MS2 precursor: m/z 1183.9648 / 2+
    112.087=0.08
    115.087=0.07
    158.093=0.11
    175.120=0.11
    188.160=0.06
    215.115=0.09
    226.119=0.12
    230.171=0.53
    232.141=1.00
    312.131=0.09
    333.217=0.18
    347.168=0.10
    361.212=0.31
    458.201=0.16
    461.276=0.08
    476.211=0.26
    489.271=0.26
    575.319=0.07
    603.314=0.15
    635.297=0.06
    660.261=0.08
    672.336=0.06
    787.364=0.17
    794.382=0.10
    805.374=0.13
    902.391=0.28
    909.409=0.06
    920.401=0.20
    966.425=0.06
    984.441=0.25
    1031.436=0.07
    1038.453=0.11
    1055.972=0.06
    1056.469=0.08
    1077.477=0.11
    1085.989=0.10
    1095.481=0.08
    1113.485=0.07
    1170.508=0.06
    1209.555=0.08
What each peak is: imm. R-NH3 = 112.087; y1-NH3 = 158.093; y1 = 175.120; y2-NH3 = 215.115; int(PQ) = 226.119; intact tag = 230.171; y2 = 232.141; a1 = 333.217; y3 = 347.168; b1 = 361.212; y4-H2O = 458.201; a2 = 461.276; y4 = 476.211; b2 = 489.271; a3 = 575.319; b3 = 603.314; y11-H3PO4++ = 635.297; y6-H3PO4 = 660.261; b4-H3PO4 = 672.336; b5-H3PO4 = 787.364; b6-H3PO4 = 902.391; y9-H3PO4 = 984.441; b7-H3PO4 = 1031.436
Proposed peptide: [+229.1629]-MQNS[+79.9663]DDERPQVS[+79.9663]DEDGR
Est. probability: 99%
Monoisotopic mass: 2365.9086 Da; Precursor error: +2.7 ppm; Protein: RNA polymerase-associated protein LEO1 (Leo1, Q5XJE5)

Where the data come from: Derived from Mus musculus.